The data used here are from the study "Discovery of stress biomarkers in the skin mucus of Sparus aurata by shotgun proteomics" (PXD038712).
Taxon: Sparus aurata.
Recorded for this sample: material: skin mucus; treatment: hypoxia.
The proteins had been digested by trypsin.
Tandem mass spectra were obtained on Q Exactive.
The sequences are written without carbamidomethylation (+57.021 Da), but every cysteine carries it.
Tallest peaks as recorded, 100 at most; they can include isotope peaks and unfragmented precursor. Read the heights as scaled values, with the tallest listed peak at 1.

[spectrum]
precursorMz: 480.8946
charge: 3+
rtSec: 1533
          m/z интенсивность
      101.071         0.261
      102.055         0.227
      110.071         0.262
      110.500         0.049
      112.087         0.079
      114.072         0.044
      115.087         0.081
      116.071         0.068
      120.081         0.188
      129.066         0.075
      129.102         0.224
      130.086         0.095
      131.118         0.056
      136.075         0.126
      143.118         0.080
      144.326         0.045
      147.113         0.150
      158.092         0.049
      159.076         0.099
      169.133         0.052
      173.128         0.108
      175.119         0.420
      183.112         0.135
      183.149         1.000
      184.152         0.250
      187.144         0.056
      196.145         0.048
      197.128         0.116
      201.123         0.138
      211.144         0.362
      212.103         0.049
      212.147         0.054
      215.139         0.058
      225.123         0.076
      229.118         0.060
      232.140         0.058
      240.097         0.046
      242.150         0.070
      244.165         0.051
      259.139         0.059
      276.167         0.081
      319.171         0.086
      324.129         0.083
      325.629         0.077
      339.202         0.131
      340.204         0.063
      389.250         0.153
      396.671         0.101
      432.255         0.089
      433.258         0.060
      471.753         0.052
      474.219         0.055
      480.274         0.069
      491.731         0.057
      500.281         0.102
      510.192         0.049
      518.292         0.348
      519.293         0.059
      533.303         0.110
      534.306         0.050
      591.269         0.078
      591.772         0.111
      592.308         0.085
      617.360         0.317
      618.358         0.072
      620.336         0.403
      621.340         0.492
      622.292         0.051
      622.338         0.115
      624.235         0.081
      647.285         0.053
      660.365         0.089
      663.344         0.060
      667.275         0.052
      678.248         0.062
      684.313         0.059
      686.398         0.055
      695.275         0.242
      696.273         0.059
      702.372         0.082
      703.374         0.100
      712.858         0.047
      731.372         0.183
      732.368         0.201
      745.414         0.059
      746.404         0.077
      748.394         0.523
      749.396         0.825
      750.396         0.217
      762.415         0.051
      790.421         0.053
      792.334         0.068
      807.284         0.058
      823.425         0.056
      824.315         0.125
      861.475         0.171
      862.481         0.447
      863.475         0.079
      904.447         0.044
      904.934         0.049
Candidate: ADHADNAEVELTR - 99%
PTMs: none
Molecular formula: C58H93N19O24
Theoretical neutral mass: 1439.6641 Da
Precursor mass error: -1.5 ppm
Intensity explained: 24%
From protein: cAMP-dependent protein kinase type II-alpha regulatory subunit (PRKAR2A, A0A671YT49)
Position in protein: 318-330
Order taken from the database: A1-H3, A4-D5
What each peak is: immonium E = 102.055, immonium H = 110.071, immonium R-NH3 = 112.087, y1-NH3 = 158.092, a2 = 159.076, y1 = 175.119, y2-NH3 = 259.139, y2 = 276.167, b3 = 324.129, y3 = 389.250, y4-H2O = 500.281, b5 = 510.192, y4 = 518.292, y4 iso1 = 519.293, y5 = 617.360, y5 iso1 = 618.358, b6 = 624.235, a7 = 667.275, b7-NH3 = 678.248, b7 = 695.275, b7 iso1 = 696.273, y6 = 746.404, b8-NH3 = 807.284, b8 = 824.315